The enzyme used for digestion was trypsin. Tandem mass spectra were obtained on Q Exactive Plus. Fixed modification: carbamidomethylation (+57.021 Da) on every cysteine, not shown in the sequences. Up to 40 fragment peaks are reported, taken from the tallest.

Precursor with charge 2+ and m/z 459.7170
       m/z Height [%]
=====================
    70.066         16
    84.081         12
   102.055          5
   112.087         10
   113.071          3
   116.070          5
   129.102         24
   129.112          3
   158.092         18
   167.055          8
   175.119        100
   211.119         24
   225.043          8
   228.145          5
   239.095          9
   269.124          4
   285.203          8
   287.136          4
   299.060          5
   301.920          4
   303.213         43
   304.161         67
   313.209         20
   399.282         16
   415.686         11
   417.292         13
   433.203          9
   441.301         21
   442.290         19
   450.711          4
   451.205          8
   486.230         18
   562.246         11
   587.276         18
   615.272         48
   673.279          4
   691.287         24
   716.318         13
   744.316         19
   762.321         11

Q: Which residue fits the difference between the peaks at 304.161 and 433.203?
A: Gap: 129.042 | Match: glutamate (E) | Residue mass: 129.043

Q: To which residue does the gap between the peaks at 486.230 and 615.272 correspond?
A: A gap of 129.042 fits glutamate (E), residue mass 129.043.

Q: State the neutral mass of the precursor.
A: M = (m/z − 1.00728) × 2 = 917.419 Da.

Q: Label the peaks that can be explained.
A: 175.119 is y1 +R; 304.161 is y2 +E; 433.203 is y3 +E; 562.246 is y4 +E; 691.287 is y5 +E; 228.145 is b2 +AR; 486.230 is b4 +EE; 615.272 is b5 +E; 744.316 is b6 +E; 158.092 is y1-NH3; 287.136 is y2-NH3; 673.279 is y5-H2O; 415.686 is y6-NH3^2; 211.119 is b2-NH3; 587.276 is a5; 716.318 is a6; 450.711 is p-H2O^2; 451.205 is p-NH3^2; 102.055 is imm. E; 112.087 is imm. R-NH3; 129.112 is imm. R

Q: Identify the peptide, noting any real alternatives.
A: AREEEER - 0.99

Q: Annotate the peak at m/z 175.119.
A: Peak at m/z 175.119, assigned y1: the last residue (R), charge 1+.

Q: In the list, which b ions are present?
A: b2, b4, b5 and b6.

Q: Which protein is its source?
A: Arginine and glutamate-rich protein 1 (Arglu1, Q3UL36), residues 187 to 193 (other genes whose proteins hold it: 1).

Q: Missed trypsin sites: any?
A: Missed sites: 1, after R2.